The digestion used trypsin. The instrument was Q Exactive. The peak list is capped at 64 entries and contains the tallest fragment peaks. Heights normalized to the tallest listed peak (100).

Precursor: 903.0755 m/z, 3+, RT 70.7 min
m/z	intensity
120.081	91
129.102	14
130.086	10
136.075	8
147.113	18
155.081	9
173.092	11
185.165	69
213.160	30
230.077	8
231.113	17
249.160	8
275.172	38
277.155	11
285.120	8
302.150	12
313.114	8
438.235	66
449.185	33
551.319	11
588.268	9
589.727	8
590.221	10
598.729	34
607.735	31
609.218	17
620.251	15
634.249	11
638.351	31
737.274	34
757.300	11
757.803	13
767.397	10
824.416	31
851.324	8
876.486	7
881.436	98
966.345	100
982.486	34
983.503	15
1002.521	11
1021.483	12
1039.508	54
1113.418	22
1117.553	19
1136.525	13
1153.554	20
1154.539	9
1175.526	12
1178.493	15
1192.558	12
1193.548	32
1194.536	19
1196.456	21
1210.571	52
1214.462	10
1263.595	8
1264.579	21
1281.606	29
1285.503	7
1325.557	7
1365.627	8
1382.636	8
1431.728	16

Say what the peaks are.
Imm-F 120.081, y1-18 129.102, y1-17 130.086, Imm-Y 136.075, y1 147.113, int PG 155.081, int TA 173.092, a2 185.165, b2 213.160, int GGD 230.077, int IY-28 249.160, y3 275.172, int IY 277.155, int PGF 302.150, y4 438.235, int PGFM[Oxidation] 449.185, y5 551.319, int PGFM[Oxidation]C[Carbamidomethyl] 609.218, y6 638.351, int PGFM[Oxidation]C[Carbamidomethyl]Q 737.274, y7 767.397, y8 824.416, y9 881.436, y10 982.486, y11 1039.508, y12-17 1136.525, y12 1153.554, b11 1178.493, y13-18 1192.558, y13-17 1193.548, y13 1210.571, y14-18 1263.595, y14-17 1264.579, y14 1281.606, b12 1325.557, y15-17 1365.627

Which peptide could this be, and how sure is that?
1. VIPGFM[Oxidation]C[Carbamidomethyl]QGGDFTAGNGTGGESIYGAK (prob. 0.99)

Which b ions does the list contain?
b2, b11 and b12.